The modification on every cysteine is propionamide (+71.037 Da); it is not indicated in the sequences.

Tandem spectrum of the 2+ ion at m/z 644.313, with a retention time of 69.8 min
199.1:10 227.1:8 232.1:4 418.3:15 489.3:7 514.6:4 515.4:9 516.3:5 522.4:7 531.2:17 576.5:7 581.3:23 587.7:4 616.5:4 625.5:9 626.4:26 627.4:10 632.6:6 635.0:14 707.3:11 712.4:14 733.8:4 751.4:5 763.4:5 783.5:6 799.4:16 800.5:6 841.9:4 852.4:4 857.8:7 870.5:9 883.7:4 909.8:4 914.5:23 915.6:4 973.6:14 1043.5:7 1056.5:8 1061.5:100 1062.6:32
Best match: LIFDSMYWGR [confident, 99%]
PTMs: none
Molecular formula: C61H86N14O15S
Bonds covered: 7 of 9
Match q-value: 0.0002
Observed mass: 1286.611 Da
Assignments:
199.1 10 a2+
227.1 8 none
232.1 4 y2+
418.3 15 y3+
489.3 7 b4+
514.6 4 none
515.4 9 none
516.3 5 none
522.4 7 none
531.2 17 y8++
576.5 7 b5+
581.3 23 y4+
587.7 4 none
616.5 4 none
625.5 9 none
626.4 26 none
627.4 10 none
632.6 6 none
635.0 14 none
707.3 11 b6+
712.4 14 y5+
733.8 4 none
751.4 5 none
763.4 5 none
783.5 6 none
799.4 16 y6+
800.5 6 y6+ iso1
841.9 4 none
852.4 4 b7-H2O+
857.8 7 none
870.5 9 b7+
883.7 4 none
909.8 4 none
914.5 23 y7+
915.6 4 y7+ iso1
973.6 14 none
1043.5 7 y8-H2O+
1056.5 8 b8+
1061.5 100 y8+
1062.6 32 y8+ iso1

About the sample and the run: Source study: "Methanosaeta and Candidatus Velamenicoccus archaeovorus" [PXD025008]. Protein cleavage by trypsin. Precursors were fragmented using CID; instrument: LTQ Orbitrap Velos. Low-resolution MS/MS; allow 0.5 m/z on fragment masses.